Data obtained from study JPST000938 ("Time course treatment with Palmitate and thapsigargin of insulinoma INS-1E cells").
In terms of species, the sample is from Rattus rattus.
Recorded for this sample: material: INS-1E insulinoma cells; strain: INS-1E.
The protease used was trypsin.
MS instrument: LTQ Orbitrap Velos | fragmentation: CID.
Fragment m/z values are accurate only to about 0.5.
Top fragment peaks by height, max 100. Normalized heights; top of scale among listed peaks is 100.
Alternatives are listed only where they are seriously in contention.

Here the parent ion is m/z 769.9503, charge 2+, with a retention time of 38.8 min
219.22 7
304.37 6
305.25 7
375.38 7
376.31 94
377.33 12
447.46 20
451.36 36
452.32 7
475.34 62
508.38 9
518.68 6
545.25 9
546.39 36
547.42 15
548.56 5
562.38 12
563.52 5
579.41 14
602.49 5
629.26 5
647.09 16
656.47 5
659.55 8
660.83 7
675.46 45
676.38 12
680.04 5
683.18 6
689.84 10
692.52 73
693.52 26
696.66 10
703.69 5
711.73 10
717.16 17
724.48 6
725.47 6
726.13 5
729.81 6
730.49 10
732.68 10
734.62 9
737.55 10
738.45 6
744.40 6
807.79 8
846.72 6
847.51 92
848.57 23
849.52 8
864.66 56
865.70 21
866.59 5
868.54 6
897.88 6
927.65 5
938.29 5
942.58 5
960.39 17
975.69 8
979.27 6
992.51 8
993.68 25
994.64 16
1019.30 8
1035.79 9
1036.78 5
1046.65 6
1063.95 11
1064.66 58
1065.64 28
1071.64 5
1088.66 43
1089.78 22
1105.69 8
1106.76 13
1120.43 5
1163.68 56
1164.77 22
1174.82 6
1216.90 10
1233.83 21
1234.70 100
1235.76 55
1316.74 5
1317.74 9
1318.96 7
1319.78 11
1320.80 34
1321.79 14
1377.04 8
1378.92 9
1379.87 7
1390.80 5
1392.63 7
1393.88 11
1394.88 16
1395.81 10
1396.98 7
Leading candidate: [iTRAQ8plex]-AVAEGDLQK[iTRAQ8plex]
Conf.: very strong, 99%
PTMs: an iTRAQ 8-plex tag on the N-terminus and an iTRAQ 8-plex tag on K9
Chemical formula: C53[13C]14H115N17[15N]2O21
Share of listed intensity explained: 56%
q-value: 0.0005
From protein: Ac2-233 (Igtp, Q7TPJ1)
Location: 569-577
Order taken from the database: G5-D6
Fragment annotation:
451.36 → y1
579.41 → y2
692.52 → y3
864.66 → y5
993.68 → y6
1064.66 → y7
1163.68 → y8
376.31 → b1
475.34 → b2
546.39 → b3
675.46 → b4
847.51 → b6
1088.66 → b8
562.38 → y2-NH3
1046.65 → y7-H2O
942.58 → b7-H2O
1071.64 → b8-NH3
447.46 → a2
377.33 → b1 isotope
452.32 → y1 isotope
547.42 → b3 isotope
563.52 → y2-NH3 isotope
676.38 → b4 isotope
693.52 → y3 isotope
848.57 → b6 isotope
865.70 → y5 isotope
994.64 → y6 isotope
1065.64 → y7 isotope
1089.78 → b8 isotope
1164.77 → y8 isotope